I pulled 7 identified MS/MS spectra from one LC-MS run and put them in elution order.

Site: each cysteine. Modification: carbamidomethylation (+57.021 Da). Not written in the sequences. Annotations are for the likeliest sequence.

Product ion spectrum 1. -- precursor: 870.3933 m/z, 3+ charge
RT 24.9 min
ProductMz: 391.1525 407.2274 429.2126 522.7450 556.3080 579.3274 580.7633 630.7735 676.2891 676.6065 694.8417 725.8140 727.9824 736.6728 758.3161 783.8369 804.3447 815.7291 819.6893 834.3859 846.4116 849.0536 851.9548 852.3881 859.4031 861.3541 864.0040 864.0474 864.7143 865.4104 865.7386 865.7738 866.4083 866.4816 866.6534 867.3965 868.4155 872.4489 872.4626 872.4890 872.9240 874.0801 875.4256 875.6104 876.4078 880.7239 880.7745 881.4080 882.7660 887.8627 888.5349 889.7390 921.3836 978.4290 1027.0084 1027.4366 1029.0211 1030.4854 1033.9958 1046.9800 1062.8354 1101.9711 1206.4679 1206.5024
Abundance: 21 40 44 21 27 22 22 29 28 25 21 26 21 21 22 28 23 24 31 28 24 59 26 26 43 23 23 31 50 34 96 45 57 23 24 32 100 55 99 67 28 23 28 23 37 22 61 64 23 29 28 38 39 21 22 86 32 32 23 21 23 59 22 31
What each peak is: y3+ 407.23, y9+ 1030.49, y15++ 921.38, y17++ 1027.44, y20+++ 804.34, b5+ 556.31, b9++ 522.75, b11++ 676.29, b12++ 725.81, b19++ 1101.97, parent-CH4SO+++ 849.05, parent-NH3+++ 864.71
Candidate peptides:
1. VVNDKPDFECM[Oxidation]VEGHTDNVPYK: 90%
Intensity explained: 22% | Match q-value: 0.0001 | Precursor neutral mass: 2608.158 Da

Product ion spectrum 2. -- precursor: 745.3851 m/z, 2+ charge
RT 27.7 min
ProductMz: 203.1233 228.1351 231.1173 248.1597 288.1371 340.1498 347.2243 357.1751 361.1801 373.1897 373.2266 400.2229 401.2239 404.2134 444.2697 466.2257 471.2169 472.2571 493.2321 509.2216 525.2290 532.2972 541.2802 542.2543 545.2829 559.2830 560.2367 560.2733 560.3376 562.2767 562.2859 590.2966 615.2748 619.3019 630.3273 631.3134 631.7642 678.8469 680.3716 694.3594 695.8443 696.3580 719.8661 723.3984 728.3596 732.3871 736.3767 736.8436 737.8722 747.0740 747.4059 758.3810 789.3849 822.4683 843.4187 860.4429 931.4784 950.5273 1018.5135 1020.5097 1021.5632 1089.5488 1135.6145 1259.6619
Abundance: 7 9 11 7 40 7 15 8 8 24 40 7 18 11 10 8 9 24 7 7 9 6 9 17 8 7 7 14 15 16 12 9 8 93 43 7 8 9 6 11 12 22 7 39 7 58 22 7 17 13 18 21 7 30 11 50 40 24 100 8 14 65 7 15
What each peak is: y4+ 404.21, y6+ 562.29, y7+ 619.30, y8+ 732.39, y9+ 860.44, y10+ 931.48, y11+ 1018.51, y12+ 1089.55, y12++ 545.28, y14+ 1259.66, y15++ 695.84, b2+ 231.12, b3+ 288.14, b4+ 401.22, b5+ 472.26, b6+ 559.28, b7+ 630.33, b8+ 758.38, y9-NH3+ 843.42, b6-H2O+ 541.28, a2+ 203.12, a4+ 373.23, parent-H2O++ 736.38, internal LGG 228.14, internal MGLA 373.19
Candidate peptides:
1. VMGLASAQLGGTAEGK: 99%
Intensity explained: 62% | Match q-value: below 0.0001 | Precursor neutral mass: 1488.756 Da

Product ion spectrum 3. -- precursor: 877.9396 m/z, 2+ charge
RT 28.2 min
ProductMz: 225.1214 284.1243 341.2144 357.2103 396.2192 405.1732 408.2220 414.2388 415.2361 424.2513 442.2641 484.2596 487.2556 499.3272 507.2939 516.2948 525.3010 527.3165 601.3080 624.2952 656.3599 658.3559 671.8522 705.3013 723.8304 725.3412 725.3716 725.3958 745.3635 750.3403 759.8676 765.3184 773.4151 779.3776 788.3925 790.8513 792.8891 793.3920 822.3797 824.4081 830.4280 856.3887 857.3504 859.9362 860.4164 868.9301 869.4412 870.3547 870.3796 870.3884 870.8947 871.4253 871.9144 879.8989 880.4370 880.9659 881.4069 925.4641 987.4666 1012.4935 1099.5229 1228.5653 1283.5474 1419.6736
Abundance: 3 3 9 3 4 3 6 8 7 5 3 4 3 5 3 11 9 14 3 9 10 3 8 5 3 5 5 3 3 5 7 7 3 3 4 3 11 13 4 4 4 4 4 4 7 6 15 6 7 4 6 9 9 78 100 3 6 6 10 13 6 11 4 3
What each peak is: y4+ 408.22, y6+ 624.30, y7+ 725.34, y8+ 824.41, y9+ 925.46, y10+ 1012.49, y11+ 1099.52, y12+ 1228.57, y15++ 792.89, b4+ 414.24, b5+ 527.32, b6+ 656.36, b8+ 830.43, b4-H2O+ 396.22, b7-H2O+ 725.37, b12-NH3++ 601.31, parent-H2O++ 868.93, internal IKD 357.21, y15++ isotope 793.39
Candidate peptides:
1. GIKDIESSTVTSEFGGK: 99%
Intensity explained: 25% | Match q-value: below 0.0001 | Precursor neutral mass: 1753.865 Da

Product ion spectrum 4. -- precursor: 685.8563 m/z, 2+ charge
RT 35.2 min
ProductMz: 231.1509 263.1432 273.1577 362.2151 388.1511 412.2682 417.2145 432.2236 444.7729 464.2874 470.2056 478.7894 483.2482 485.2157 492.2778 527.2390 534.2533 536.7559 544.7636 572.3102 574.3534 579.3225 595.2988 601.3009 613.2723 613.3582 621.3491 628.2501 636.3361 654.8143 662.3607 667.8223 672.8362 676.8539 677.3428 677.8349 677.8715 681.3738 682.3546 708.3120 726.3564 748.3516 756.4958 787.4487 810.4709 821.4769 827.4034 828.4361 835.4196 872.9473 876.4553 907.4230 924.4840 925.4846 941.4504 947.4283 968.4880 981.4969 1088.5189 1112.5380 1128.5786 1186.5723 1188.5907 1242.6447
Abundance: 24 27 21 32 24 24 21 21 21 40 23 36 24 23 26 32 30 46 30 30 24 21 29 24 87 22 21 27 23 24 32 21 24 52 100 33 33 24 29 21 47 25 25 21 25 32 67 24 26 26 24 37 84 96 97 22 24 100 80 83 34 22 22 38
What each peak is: y4+ 464.29, y5+ 579.32, y8+ 924.48, y9+ 981.50, y10+ 1128.58, b8+ 907.42, y6-H2O+ 662.36, b9-NH3+ 947.43, a3+ 362.22, parent-H2O++ 676.85, parent-NH3++ 677.34, y8+ isotope 925.48
Candidate peptides:
1. KNFGPFTDGFIK: 90%
Intensity explained: 28% | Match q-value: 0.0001 | Precursor neutral mass: 1369.698 Da
Probably co-isolated: AIVFNTLQM[Oxidation]YR, 2+, precursor 686.36. Ions: y3+ 485.22, y5+ 726.36, y6+ 827.40, y7+ 941.45, y8+ 1088.52

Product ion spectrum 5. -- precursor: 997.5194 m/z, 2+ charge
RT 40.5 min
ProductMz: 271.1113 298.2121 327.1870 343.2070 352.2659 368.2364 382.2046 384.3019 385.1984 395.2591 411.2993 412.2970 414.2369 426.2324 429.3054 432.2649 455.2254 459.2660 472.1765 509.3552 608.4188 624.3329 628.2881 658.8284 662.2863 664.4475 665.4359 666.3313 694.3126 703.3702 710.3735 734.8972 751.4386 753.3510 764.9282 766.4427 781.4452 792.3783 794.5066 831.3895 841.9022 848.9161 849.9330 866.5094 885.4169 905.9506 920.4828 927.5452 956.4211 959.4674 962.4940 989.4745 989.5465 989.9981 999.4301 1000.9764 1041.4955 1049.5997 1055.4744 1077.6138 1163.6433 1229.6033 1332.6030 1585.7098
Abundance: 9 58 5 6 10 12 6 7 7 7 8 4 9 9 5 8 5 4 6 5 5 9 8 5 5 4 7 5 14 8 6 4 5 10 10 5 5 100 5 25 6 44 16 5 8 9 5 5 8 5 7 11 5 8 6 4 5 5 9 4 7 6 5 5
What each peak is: y3+ 343.21, y7+ 831.39, y9+ 1055.47, y13++ 694.31, y15++ 792.38, y16++ 848.92, b3+ 298.21, b4+ 411.30, b7+ 664.45, b12+ 1163.64, y4-NH3+ 455.23, y11-H2O++ 628.29
Candidate peptides:
1. ALILPVGGAFHSPMMEPAR: 90%
Intensity explained: 45% | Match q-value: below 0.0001 | Precursor neutral mass: 1993.024 Da

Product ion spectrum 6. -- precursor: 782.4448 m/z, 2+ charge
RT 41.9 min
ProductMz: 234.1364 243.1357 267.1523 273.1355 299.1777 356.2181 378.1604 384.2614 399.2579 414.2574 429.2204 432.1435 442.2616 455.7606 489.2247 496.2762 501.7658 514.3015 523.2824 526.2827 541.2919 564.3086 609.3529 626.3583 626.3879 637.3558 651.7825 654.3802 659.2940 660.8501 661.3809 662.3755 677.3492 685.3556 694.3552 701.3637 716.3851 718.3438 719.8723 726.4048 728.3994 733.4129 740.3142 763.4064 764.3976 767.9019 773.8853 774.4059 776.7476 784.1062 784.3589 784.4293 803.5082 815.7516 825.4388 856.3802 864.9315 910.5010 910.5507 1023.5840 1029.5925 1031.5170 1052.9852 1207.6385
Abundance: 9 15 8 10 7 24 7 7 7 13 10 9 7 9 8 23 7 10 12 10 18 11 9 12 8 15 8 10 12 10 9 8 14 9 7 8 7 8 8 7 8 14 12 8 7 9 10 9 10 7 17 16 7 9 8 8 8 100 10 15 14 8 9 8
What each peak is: y8+ 910.50, y8++ 455.76, y9+ 1023.58, y12++ 661.38, b2+ 243.14, b3+ 356.22, b5+ 541.29, b6+ 654.38, b5-H2O+ 523.28, b6-NH3+ 637.36, b7-H2O+ 733.41, a6+ 626.39
Candidate peptides:
1. IEIANLPLYGYGIK: 90%
Intensity explained: 34% | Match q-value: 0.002 | Precursor neutral mass: 1562.875 Da

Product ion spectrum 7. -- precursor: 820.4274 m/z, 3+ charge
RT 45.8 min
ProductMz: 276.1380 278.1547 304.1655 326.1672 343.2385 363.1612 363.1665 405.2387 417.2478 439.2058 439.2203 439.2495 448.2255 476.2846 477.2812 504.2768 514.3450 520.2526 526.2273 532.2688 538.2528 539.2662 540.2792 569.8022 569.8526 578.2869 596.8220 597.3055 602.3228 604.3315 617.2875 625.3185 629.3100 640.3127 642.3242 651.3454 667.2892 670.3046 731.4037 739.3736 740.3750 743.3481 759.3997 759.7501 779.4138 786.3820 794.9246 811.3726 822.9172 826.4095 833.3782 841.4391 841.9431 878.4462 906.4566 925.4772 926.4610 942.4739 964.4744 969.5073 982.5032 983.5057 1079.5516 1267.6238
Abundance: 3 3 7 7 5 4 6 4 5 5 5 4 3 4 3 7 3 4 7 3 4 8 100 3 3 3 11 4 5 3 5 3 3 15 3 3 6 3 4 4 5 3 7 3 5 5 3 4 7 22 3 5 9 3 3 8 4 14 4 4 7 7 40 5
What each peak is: y2+ 278.15, y4+ 539.27, y5+ 640.31, y6+ 739.37, y7+ 826.41, y8+ 925.48, y9+ 982.50, y10+ 1079.55, y10++ 540.28, y11++ 596.82, y14++ 759.40, b3+ 304.17, b4+ 417.25, b5+ 504.28, b6+ 651.35, b7+ 779.41, b8+ 942.47, b11+ 1267.62, y9-H2O+ 964.47, y17-H2O++ 969.51, a5+ 476.28, internal PVE 326.17, internal SFQ 363.17, internal SFQY 526.23, y9+ isotope 983.51
Candidate peptides:
1. GVFLSFQYPVEIPGVSVTNFMK: 99%
Intensity explained: 67% | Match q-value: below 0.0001 | Precursor neutral mass: 2458.260 Da

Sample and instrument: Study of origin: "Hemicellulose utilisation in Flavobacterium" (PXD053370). Species of origin: Flavobacterium sp. F52. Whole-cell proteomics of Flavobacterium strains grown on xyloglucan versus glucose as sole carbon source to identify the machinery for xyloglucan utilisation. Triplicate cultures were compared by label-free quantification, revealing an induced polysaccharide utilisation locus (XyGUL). Sample conditions: material: whole cells; medium: minimal A medium with glucose. Protease for the digest: trypsin. Which instrument? Orbitrap Fusion.